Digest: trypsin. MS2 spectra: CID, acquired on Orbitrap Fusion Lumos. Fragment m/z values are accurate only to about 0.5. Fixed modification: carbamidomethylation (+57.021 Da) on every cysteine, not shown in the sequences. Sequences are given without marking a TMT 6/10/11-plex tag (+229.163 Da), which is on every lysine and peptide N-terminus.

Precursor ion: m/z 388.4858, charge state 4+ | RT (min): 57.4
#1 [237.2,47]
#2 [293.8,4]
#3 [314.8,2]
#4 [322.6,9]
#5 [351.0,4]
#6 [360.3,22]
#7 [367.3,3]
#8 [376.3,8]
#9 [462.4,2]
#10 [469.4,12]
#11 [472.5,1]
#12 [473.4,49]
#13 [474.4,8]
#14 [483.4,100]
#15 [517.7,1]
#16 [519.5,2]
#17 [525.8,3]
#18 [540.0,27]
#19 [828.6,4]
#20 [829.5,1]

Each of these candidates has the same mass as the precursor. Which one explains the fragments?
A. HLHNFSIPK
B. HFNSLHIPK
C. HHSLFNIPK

Option B: HFNSLHIPK. Matches among the b and y ions: 9 for A, 13 for B and 10 for C.

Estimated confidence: almost certain
Peak labels: y1 at 376.3, y2 at 473.4, y2 2+ at 237.2, y3 2+ at 293.8, y6 2+ at 462.4, y7 2+ at 519.5, b1 at 367.3, b5 at 828.6, b6 2+ at 483.4, b6 3+ at 322.6, b7 2+ at 540.0, b7 3+ at 360.3, y2 M+1 at 474.4, b5 M+1 at 829.5